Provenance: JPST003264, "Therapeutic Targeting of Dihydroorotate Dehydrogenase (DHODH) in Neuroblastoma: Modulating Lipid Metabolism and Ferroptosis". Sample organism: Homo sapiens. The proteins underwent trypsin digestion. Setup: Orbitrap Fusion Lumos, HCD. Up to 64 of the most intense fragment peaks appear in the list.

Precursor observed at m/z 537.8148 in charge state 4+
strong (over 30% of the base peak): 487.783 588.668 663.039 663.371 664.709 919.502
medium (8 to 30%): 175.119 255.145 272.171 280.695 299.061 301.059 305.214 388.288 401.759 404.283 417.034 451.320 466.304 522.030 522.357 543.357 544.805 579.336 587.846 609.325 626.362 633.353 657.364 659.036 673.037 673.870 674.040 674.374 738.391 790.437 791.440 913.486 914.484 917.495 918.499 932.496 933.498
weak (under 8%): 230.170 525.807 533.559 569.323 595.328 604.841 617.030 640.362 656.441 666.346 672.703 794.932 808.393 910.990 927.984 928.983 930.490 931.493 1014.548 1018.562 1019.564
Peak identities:
- y1 +R, 175.119
- y2 +P, 272.171
- y5²⁺ +NK(tmtpro)L, 466.304
- y7²⁺ +NE, 587.846
- y9²⁺ +GD, 673.870
- y10²⁺ +E, 738.391
- y11²⁺ +I, 794.932
- b1 +(tmtpro)-V, 404.283
- b2²⁺ +R, 280.695
- b4²⁺ +IE, 401.759
- b6²⁺ +GD, 487.783
- b7²⁺ +N, 544.805
- b8²⁺ +E, 609.325
- b9²⁺ +N, 666.346
- b10³⁺ +K(tmtpro), 588.668
- b11³⁺ +L, 626.362
- y2-NH3, 255.145
- y7-NH3²⁺, 579.336
- b2-NH3, 543.357
- b3-NH3, 656.441
- prec-NH3⁴⁺, 533.559
- internal-NENK(tmtpro), 790.437
- tag ion, 305.214
- y9²⁺+i, 674.374
Interpretation: (tmtpro)-VRIEGDNENK(tmtpro)LPR (0.99)
Mods: a TMTpro tag on the N-terminus and a TMTpro tag on K10
Molecular formula: C80[13C]14H160N24[15N]4O28
Theoretical neutral mass: 2147.2308 Da
Matched intensity: 35%
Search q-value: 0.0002
Protein: RNA-binding protein FXR1 (FXR1, P51114)
Location: 316-328
Protein's organism: Homo sapiens
Stretches of unproven order: G5-D6